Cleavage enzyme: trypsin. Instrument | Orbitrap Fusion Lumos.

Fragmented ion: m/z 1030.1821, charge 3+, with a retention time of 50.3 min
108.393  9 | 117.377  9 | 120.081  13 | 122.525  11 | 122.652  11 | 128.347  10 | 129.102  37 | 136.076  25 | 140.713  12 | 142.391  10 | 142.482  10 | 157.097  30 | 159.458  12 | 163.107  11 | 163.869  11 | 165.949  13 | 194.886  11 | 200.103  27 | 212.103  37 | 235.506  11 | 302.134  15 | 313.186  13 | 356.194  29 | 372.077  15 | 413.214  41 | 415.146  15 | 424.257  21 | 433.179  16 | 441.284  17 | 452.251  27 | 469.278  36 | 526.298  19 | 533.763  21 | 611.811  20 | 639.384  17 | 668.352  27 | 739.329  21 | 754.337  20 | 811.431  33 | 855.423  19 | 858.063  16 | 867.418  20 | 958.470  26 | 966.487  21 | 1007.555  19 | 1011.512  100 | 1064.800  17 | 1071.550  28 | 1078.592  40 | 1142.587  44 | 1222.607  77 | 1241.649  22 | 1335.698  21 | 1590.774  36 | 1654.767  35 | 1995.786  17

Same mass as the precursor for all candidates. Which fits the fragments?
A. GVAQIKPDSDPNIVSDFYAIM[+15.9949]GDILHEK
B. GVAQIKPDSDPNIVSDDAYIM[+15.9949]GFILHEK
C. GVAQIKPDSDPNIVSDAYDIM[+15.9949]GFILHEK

Candidate A: GVAQIKPDSDPNIVSDFYAIM[+15.9949]GDILHEK.

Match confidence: 0.99
Peak identities: 120.081 -> imm F; 129.102 -> a2; 136.076 -> imm Y; 157.097 -> b2; 200.103 -> int. AQ; 212.103 -> int. PN; 302.134 -> int. VSD; 313.186 -> int. AQI; 356.194 -> b4; 413.214 -> y3; 415.146 -> int. PDSD; 424.257 -> int. PNIV; 433.179 -> int. IM[+15.9949]GD; 441.284 -> a5; 452.251 -> b5-NH3; 469.278 -> b5; 526.298 -> y4; 611.811 -> b12^2+; 639.384 -> y5; 668.352 -> b13^2+; 811.431 -> y7; 958.470 -> y8; 1007.555 -> y9-CH4SO; 1011.512 -> b10; 1071.550 -> y9; 1078.592 -> y10-CH4SO; 1142.587 -> y10; 1222.607 -> b12; 1241.649 -> y11-CH4SO; 1335.698 -> b13; 1590.774 -> y14-CH4SO; 1654.767 -> y14